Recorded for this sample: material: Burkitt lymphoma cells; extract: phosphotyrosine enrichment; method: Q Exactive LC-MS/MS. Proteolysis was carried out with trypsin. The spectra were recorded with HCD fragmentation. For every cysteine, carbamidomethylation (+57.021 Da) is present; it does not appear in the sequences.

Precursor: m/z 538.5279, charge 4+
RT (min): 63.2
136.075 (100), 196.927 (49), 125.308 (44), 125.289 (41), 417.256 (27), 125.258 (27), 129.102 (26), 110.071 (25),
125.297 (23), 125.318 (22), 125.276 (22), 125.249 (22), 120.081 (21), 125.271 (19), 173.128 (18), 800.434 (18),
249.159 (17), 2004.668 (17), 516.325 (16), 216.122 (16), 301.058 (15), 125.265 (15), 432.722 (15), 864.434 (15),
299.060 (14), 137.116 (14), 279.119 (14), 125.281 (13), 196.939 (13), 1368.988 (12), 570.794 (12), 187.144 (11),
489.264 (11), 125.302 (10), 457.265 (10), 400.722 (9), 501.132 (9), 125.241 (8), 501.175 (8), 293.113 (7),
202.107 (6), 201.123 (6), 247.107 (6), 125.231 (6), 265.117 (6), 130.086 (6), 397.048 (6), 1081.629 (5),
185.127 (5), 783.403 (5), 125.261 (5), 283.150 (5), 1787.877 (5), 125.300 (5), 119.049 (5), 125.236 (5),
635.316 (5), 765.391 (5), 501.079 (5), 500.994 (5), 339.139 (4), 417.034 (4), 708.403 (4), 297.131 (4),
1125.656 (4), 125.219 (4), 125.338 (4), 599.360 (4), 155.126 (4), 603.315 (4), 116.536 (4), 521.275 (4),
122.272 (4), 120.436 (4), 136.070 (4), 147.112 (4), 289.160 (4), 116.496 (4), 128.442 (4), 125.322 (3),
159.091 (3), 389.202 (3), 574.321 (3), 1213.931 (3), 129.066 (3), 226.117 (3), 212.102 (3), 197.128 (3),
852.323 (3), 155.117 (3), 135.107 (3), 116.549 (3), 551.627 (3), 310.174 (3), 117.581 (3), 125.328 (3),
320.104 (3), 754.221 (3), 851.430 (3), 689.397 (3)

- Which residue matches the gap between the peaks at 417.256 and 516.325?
  The gap is 99.069, which matches valine (V), residue mass 99.068.

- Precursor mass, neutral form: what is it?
  2150.082 Da, obtained as 4 × (m/z − 1.00728).

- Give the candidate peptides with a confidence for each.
  YNKLYTVEYLSNM[Oxidation]VGGRK, probability 99%

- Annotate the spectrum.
  129.10 (y1-H2O+), 130.09 (y1-NH3+), 136.08 (imm(Y)), 147.11 (y1+), 389.20 (y7++), 400.72 (y8-CH4SO++), 417.26 (y4+), 432.72 (y8++), 457.27 (y9-CH4SO++), 489.26 (y9++), 516.33 (y5+), 570.79 (y10++), 599.36 (y6-CH4SO+), 603.32 (y11-CH4SO++), 635.32 (y11++), 765.39 (b6-H2O+), 783.40 (b6+), 800.43 (y8-CH4SO+), 864.43 (y8+)

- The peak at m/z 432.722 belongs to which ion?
  The peak at m/z 432.722 is y8++: the last 8 residues (SNMVGGRK), charge 2+.